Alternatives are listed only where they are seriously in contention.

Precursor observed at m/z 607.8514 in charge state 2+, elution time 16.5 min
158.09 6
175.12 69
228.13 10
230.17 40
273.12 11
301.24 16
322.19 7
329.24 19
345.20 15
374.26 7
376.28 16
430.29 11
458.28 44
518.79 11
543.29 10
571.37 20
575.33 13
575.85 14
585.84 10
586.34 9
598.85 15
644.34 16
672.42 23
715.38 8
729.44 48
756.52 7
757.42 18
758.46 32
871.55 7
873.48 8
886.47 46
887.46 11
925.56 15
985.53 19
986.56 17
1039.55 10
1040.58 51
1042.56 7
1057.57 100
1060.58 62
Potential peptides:
- (tmt)-VEITGPVDR (very high, 99%)
Molecular formula: C50[13C]4H92N13[15N]O17
Monoisotopic mass: 1213.6869 Da
Precursor error: +1.1 ppm
Share of listed intensity explained: 55%
Backbone bonds with an ion: 7 of 8
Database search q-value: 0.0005
Fragment ions:
158.09 6 y1-NH3
175.12 69 y1
228.13 10 unassigned
230.17 40 tag ion
273.12 11 y2-NH3
301.24 16 a1
322.19 7 unassigned
329.24 19 b1
345.20 15 unassigned
374.26 7 unassigned
376.28 16 unassigned
430.29 11 a2
458.28 44 b2
518.79 11 unassigned
543.29 10 y5
571.37 20 b3
575.33 13 unassigned
575.85 14 unassigned
585.84 10 unassigned
586.34 9 unassigned
598.85 15 prec-H2O++
644.34 16 y6
672.42 23 b4
715.38 8 unassigned
729.44 48 b5
756.52 7 unassigned
757.42 18 y7
758.46 32 unassigned
871.55 7 unassigned
873.48 8 unassigned
886.47 46 y8
887.46 11 unassigned
925.56 15 b7
985.53 19 unassigned
986.56 17 unassigned
1039.55 10 unassigned
1040.58 51 b8
1042.56 7 unassigned
1057.57 100 unassigned
1060.58 62 unassigned

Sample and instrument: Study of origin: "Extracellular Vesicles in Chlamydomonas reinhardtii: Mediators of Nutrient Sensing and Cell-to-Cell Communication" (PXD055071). The specimen is from Chlamydomonas reinhardtii. Sample details: material: extracellular vesicles from culture medium. Proteins were digested with trypsin. Tandem mass spectra were obtained on Orbitrap Fusion by means of HCD fragmentation.